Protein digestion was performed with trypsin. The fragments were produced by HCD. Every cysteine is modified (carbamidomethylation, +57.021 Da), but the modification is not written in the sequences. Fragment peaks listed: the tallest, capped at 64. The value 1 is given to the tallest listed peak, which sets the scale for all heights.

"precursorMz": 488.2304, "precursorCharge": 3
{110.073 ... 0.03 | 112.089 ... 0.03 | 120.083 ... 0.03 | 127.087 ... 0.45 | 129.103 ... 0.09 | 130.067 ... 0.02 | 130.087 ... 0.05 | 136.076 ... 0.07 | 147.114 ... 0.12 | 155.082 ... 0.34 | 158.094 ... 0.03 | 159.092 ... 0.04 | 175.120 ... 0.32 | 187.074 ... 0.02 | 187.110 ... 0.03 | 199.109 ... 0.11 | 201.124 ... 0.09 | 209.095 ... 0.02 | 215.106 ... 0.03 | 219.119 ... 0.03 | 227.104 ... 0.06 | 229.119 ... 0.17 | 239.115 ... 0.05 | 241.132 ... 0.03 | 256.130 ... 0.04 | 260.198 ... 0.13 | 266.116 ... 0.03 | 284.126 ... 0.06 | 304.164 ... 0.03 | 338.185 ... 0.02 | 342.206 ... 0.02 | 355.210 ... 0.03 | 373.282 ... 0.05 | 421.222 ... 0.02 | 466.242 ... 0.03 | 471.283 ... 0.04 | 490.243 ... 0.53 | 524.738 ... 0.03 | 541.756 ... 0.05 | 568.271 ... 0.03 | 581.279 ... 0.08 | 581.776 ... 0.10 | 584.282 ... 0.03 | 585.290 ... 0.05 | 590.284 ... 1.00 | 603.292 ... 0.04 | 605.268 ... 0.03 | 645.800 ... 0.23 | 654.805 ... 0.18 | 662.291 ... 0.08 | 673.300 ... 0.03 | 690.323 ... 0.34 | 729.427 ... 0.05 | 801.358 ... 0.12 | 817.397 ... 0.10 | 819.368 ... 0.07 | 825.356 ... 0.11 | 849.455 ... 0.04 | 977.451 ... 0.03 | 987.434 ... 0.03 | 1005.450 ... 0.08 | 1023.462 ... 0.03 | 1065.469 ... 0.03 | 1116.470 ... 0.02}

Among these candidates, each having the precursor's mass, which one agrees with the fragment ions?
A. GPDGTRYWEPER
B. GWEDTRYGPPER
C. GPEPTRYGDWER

The answer is GPEPTRYGDWER, option C. Number of matched b and y ions: 5 for A, 2 for B and 11 for C.

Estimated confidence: very strong, 99%
Marked peaks: R-NH3 immonium 112.089; a2 127.087; Y immonium 136.076; b2 155.082; y1-NH3 158.094; W immonium 159.092; y1 175.120; internal-PT 199.109; internal-PE-H2O 209.095; internal-PE 227.104; a3 256.130; b3-H2O 266.116; b3 284.126; y2 304.164; internal-PTR 355.210; internal-TRY 421.222; y3 490.243; y8^2 541.756; y9-H2O^2 581.279; y9-NH3^2 581.776; y9^2 590.284; y4 605.268; y10-H2O^2 645.800; y10^2 654.805; y5 662.291; internal-PTRYGD 690.323; y6 825.356